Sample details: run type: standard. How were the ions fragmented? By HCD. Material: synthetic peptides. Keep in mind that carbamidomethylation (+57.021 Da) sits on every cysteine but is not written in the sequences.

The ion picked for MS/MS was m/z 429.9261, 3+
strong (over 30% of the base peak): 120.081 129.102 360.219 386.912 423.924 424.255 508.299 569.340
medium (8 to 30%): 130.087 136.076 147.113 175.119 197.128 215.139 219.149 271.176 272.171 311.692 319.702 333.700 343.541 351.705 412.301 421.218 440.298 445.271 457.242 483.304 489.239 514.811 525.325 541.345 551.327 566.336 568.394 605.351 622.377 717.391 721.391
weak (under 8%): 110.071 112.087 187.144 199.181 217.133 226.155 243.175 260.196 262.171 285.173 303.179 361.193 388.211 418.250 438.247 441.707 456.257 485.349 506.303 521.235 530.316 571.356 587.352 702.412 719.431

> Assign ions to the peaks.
{"112.087": "R-NH3 immonium", "175.119": "y1", "215.139": "a2", "272.171": "y2", "285.173": "b5++", "303.179": "y5-NH3++", "311.692": "y5++", "333.700": "b6++", "351.705": "y6-NH3++", "360.219": "y6++", "386.912": "y10+++", "423.924": "precursor-H2O+++", "424.255": "precursor-NH3+++", "438.247": "b4-H2O", "440.298": "internal-LRGL", "445.271": "y8++", "456.257": "b4", "508.299": "y4-NH3", "514.811": "y9-NH3++", "525.325": "y4", "541.345": "a5", "551.327": "b5-H2O", "569.340": "b5", "571.356": "y10-NH3++", "605.351": "y5-NH3", "622.377": "y5", "719.431": "y6"}

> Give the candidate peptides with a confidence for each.
ELRGLPPPRPR
Assignment confidence: 0.99
Could also be: none in contention